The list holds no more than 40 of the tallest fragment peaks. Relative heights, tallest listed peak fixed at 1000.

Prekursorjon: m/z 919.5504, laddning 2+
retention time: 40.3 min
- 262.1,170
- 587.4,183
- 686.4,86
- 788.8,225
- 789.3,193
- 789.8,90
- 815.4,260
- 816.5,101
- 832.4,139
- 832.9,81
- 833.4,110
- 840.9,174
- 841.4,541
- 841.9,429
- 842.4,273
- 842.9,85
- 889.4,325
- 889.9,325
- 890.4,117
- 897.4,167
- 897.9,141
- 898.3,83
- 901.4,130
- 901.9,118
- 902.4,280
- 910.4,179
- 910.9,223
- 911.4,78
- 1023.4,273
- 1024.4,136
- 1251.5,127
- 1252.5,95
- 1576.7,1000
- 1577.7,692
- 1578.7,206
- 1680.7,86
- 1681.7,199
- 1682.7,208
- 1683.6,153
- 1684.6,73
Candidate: (+229.16)-K(+229.16)VESTK(+229.16)TDSR, almost certain
Theoretical neutral mass: 1837.0878 Da | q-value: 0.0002 | Protein: Peptidyl-prolyl cis-trans isomerase B (PPIB, P23284)
Identified fragments: y2 = 262.1, b1 = 587.4, b2 = 686.4, b8 2+ = 788.8, b3 = 815.4, b3 M+1 = 816.5, b9 2+ = 832.4, b4 = 902.4, prec-H2O 2+ = 910.4, y7 = 1023.4, y7 M+1 = 1024.4, y9 = 1251.5, y9 M+1 = 1252.5, b8 = 1576.7, b8 M+1 = 1577.7

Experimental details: Organisms in this study: Homo sapiens and Bos taurus. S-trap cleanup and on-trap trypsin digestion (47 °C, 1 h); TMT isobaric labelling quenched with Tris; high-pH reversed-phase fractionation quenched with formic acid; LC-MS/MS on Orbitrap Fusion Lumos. The sample: strain: MM.1S; material: cells. The digest was prepared with trypsin. Spectra from Orbitrap Fusion Lumos, fragmentation method CID. MS2 resolution: low (0.5 m/z tolerance).